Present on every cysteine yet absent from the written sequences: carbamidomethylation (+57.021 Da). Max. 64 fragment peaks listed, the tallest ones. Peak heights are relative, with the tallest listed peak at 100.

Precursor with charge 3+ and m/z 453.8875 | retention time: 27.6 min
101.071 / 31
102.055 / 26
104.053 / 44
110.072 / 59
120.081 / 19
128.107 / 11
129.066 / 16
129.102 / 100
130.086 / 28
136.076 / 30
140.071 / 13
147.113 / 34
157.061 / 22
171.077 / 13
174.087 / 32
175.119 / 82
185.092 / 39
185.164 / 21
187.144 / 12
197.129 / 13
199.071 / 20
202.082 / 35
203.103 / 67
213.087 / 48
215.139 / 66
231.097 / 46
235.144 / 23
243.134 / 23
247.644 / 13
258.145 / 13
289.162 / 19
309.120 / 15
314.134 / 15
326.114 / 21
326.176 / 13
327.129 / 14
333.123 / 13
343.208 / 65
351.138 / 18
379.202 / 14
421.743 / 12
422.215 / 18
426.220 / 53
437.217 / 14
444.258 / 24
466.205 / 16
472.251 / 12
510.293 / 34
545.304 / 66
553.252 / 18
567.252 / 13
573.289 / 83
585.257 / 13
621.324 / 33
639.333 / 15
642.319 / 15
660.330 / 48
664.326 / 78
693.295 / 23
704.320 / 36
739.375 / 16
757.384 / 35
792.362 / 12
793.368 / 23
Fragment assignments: y1 (175.12) | y3 (343.21) | y4 (444.26) | y5 (545.30) | y6 (660.33) | y7 (757.38) | y6-18 (642.32) | y7-18 (739.38) | b2-17 (199.07) | b3-17 (327.13) | b6-18 (585.26) | a1 (101.07) | internal TPD (314.13)
Interpretation: QSQGTTPDTTPAR (0.99)
Modifications: none
Molecular formula: C54H90N18O23
Precursor error: -1.4 ppm
Explained intensity: 23%
Backbone bonds with an ion: 6 of 12
Protein match: Ankyrin-2 (Ank2, Q8C8R3)
Location: 3031-3043
Organism: Mus musculus
Neutral mass: 1358.641 Da
Order taken from the database: Q1-T6, P11-A12

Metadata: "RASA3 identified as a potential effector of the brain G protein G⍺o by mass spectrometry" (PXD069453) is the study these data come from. Derived from Mus musculus. Sample conditions: material: whole brain lysate immunoprecipitate; treatment: control IgG IP; extract: gel plug in-gel tryptic digest. Peptides were produced with trypsin as the protease. Spectra from Q Exactive Plus, fragmentation method HCD.